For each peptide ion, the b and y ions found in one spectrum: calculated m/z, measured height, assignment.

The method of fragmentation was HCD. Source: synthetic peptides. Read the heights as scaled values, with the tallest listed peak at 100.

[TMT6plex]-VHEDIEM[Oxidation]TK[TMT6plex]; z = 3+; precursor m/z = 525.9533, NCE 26
233.652: 3 "b2++" | 239.165: 2 "y2++" | 298.174: 7 "b3++" | 312.683: 16 "y3++" | 329.239: 2 "b1+" | 355.687: 96 "b4++"
376.276: 35 "y1+" | 377.204: 14 "y4++" | 412.229: 48 "b5++" | 433.746: 7 "y5++" | 466.298: 12 "b2+" | 476.750: 100 "b6++"
477.323: 66 "y2+" | 491.260: 1 "y6++" | 550.268: 53 "b7++" | 555.781: 2 "y7++" | 595.340: 7 "b3+" | 600.792: 8 "b8++"
624.359: 50 "y3+" | 710.367: 37 "b4+" | 753.401: 32 "y4+" | 823.451: 26 "b5+" | 866.485: 4 "y5+" | 952.494: 16 "b6+"
981.512: 2 "y6+"

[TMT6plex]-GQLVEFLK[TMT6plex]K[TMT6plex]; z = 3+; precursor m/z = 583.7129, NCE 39
287.192: 38 "b1+" | 367.270: 26 "y2++" | 376.276: 95 "y1+" | 415.250: 75 "b2+" | 423.812: 33 "y3++" | 497.347: 100 "y4++"
528.334: 81 "b3+" | 561.868: 54 "y5++" | 611.402: 61 "y6++" | 627.403: 50 "b4+" | 667.944: 45 "y7++" | 687.431: 40 "b8++"
731.974: 16 "y8++" | 733.534: 30 "y2+" | 756.445: 66 "b5+" | 846.618: 19 "y3+" | 903.514: 23 "b6+" | 993.686: 14 "y4+"
1016.598: 12 "b7+" | 1122.729: 16 "y5+" | 1221.797: 10 "y6+"

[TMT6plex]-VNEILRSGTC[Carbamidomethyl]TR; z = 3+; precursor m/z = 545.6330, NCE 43
175.119: 46 "y1+" | 269.126: 2 "y4++" | 276.167: 10 "y2+" | 329.239: 19 "b1+" | 436.197: 7 "y3+" | 443.282: 45 "b2+"
475.745: 4 "y8++" | 477.800: 6 "b6++" | 532.287: 16 "y9++" | 537.245: 5 "y4+" | 549.827: 5 "b8++" | 572.324: 100 "b3+"
594.266: 18 "y5+" | 596.809: 2 "y10++" | 600.351: 9 "b9++" | 653.830: 10 "y11++" | 680.366: 3 "b10++" | 681.298: 43 "y6+"
685.408: 28 "b4+" | 730.890: 8 "b11++" | 798.492: 7 "b5+"

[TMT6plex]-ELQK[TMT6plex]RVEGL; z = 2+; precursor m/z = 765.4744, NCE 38
132.102: 2 "y1+" | 189.123: 3 "y2+" | 359.213: 79 "b1+" | 465.800: 6 "y6++" | 472.297: 26 "b2+" | 479.310: 9 "b4++"
529.830: 16 "y7++" | 557.361: 57 "b5++" | 573.336: 13 "y5+" | 586.372: 62 "y8++" | 600.355: 23 "b3+" | 606.895: 14 "b6++"
671.416: 100 "b7++" | 699.927: 26 "b8++" | 930.593: 12 "y6+" | 957.613: 5 "b4+" | 1058.652: 17 "y7+" | 1171.736: 29 "y8+"

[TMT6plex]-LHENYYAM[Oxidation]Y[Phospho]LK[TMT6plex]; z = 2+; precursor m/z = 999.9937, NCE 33
343.254: 75 "b1+" | 376.276: 100 "y1+" | 480.313: 48 "b2+" | 489.360: 36 "y2+" | 560.785: 4 "b7++" | 609.356: 57 "b3+"
723.399: 44 "b4+" | 732.389: 19 "y3+" | 828.870: 15 "y10++" | 879.425: 5 "y4+" | 886.462: 67 "b5+" | 950.462: 21 "y5+"
1049.525: 46 "b6+" | 1113.525: 8 "y6+" | 1120.562: 20 "b7+" | 1276.589: 5 "y7+" | 1390.632: 8 "y8+"

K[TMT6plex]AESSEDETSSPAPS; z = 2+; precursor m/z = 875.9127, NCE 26
203.103: 100 "y2+" | 274.140: 4 "y3+" | 371.193: 46 "y4+" | 458.225: 12 "y5+" | 545.257: 4 "y6+" | 553.264: 7 "b8++"
603.788: 6 "b9++" | 690.820: 5 "b11++" | 739.346: 6 "b12++" | 774.865: 17 "b13++" | 861.452: 5 "b6+" | 1206.569: 11 "b9+"
1293.601: 10 "b10+" | 1380.633: 37 "b11+" | 1548.723: 14 "b13+"

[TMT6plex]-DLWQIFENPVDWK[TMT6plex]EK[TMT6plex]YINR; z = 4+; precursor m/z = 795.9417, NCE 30
175.119: 7 "y1+" | 458.281: 11 "b2+" | 532.320: 71 "y8+++" | 636.037: 47 "y11+++" | 644.361: 33 "b3+" | 674.051: 33 "y12+++"
717.065: 12 "y13+++" | 766.088: 48 "y14+++" | 772.419: 96 "b4+" | 797.977: 29 "y8++" | 855.491: 20 "y9++" | 885.503: 66 "b5+"
905.025: 17 "y10++" | 953.551: 100 "y11++" | 1002.883: 17 "b18+++" | 1010.573: 57 "y12++" | 1032.572: 10 "b6+" | 1075.094: 49 "y13++"
1148.628: 71 "y14++" | 1161.614: 11 "b7+" | 1205.170: 11 "y15++"

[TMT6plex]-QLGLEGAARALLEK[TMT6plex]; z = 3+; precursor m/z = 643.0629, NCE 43
358.229: 100 "b1+" | 376.276: 62 "y1+" | 471.313: 34 "b2+" | 479.816: 2 "y6++" | 505.318: 44 "y2+" | 515.335: 3 "y7++"
528.334: 39 "b3+" | 550.853: 2 "y8++" | 563.333: 16 "b9++" | 579.364: 40 "y9++" | 598.851: 4 "b10++" | 618.402: 41 "y3+"
641.418: 32 "b4+" | 643.885: 4 "y10++" | 655.393: 6 "b11++" | 700.427: 3 "y11++" | 711.935: 5 "b12++" | 728.938: 16 "y12++"
731.486: 19 "y4+" | 770.461: 24 "b5+" | 776.456: 10 "b13++" | 785.480: 41 "y13++" | 802.524: 24 "y5+" | 827.482: 22 "b6+"
898.520: 16 "b7+" | 969.557: 7 "b8+" | 1157.720: 2 "y9+" | 1286.763: 2 "y10+" | 1456.869: 2 "y12+"

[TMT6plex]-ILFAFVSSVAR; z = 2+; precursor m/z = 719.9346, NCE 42
175.119: 74 "y1+" | 246.156: 8 "y2+" | 343.254: 100 "b1+" | 345.224: 7 "y3+" | 432.257: 5 "y4+" | 456.338: 51 "b2+"
519.289: 8 "y5+" | 603.407: 39 "b3+" | 618.357: 10 "y6+" | 674.444: 64 "b4+" | 765.425: 16 "y7+" | 821.512: 43 "b5+"
836.462: 18 "y8+" | 920.581: 10 "b6+" | 983.531: 26 "y9+" | 1007.613: 7 "b7+" | 1096.615: 44 "y10+"

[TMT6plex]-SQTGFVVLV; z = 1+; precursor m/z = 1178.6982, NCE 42
231.170: 2 "y2+" | 317.202: 58 "b1+" | 445.261: 56 "b2+" | 546.308: 39 "b3+" | 603.330: 100 "b4+" | 750.398: 75 "b5+"
849.467: 19 "b6+" | 948.535: 3 "b7+"

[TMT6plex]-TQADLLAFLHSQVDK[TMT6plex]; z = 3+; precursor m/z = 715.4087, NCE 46
331.218: 8 "b1+" | 376.276: 42 "y1+" | 459.276: 12 "b2+" | 471.764: 3 "y6++" | 491.303: 18 "y2+" | 530.314: 8 "b3+"
590.371: 13 "y3+" | 645.341: 100 "b4+" | 718.430: 8 "y4+" | 758.425: 70 "b5+" | 805.462: 19 "y5+" | 871.509: 38 "b6+"
942.546: 37 "b7+" | 1089.614: 7 "b8+" | 1202.673: 2 "y8+"

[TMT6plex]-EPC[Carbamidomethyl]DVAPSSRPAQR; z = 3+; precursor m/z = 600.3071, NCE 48
175.119: 57 "y1+" | 303.178: 3 "y2+" | 314.188: 5 "y5++" | 357.704: 3 "y6++" | 359.213: 90 "b1+" | 374.215: 2 "y3+"
449.746: 12 "y8++" | 456.266: 8 "b2+" | 471.267: 50 "y4+" | 485.265: 8 "y9++" | 534.799: 17 "y10++" | 616.296: 11 "b3+"
720.854: 10 "y13++" | 731.323: 100 "b4+" | 830.392: 11 "b5+" | 898.485: 6 "y8+" | 901.429: 5 "b6+"

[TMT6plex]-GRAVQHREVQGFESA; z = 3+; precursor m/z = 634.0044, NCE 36
177.087: 100 "y2+" | 222.150: 10 "b2++" | 257.669: 4 "b3++" | 306.130: 6 "y3+" | 307.203: 4 "b4++" | 371.232: 10 "b5++"
439.762: 6 "b6++" | 443.293: 4 "b2+" | 517.812: 12 "b7++" | 582.333: 26 "b8++" | 631.868: 14 "b9++" | 695.897: 18 "b10++"
724.408: 70 "b11++" | 797.942: 44 "b12++" | 862.463: 80 "b13++" | 1022.490: 4 "y9+"